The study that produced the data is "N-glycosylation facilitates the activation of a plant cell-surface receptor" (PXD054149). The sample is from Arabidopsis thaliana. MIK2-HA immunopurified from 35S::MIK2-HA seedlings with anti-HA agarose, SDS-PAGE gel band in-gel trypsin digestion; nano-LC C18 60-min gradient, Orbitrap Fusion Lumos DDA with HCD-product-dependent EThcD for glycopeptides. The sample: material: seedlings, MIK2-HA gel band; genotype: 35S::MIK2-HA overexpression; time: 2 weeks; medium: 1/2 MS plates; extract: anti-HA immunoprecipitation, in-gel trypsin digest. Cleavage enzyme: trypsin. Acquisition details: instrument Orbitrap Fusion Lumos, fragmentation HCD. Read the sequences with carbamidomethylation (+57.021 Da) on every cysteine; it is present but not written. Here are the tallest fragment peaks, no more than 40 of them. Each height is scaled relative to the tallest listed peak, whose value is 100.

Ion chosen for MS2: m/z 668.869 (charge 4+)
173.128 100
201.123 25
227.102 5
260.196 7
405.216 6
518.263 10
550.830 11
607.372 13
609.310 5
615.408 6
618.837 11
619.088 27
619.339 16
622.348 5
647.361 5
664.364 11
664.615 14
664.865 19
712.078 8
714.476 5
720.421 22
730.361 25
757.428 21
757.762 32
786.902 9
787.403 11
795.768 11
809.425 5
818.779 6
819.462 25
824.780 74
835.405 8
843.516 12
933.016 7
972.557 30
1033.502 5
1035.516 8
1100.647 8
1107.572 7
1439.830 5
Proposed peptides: {"SISDHRLPEPTPEIKEEVLEILK": "very high"}
Modified residues: none
Calculated mass: 2671.4432 Da
Matched intensity: 91%
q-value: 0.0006
Measured neutral mass: 2671.447 Da
Residues the ladder does not order: S1-I2, H5-L7, P8-E9, P10-T11, P12-E13, L19-I21, L22-K23
What each peak is: {"173.128": "a2", "201.123": "b2", "227.102": "PE internal", "260.196": "y2", "405.216": "b7²⁺", "518.263": "b9²⁺", "550.830": "y9²⁺", "607.372": "y10²⁺", "615.408": "y5", "618.837": "y21⁴⁺", "619.088": "y21⁴⁺ M+1", "619.339": "y21⁴⁺ M+2", "664.364": "precursor-H2O⁴⁺", "664.615": "precursor-NH3⁴⁺", "664.865": "precursor-NH3⁴⁺ M+1", "714.476": "y6", "720.421": "y12²⁺", "730.361": "b13²⁺", "757.428": "y19³⁺", "757.762": "y19³⁺ M+1", "786.902": "b14²⁺", "787.403": "b14²⁺ M+1", "795.768": "y20³⁺", "809.425": "b7", "819.462": "y14²⁺", "824.780": "y21³⁺", "843.516": "y7", "972.557": "y8", "1035.516": "b9", "1100.647": "y9", "1439.830": "y12"}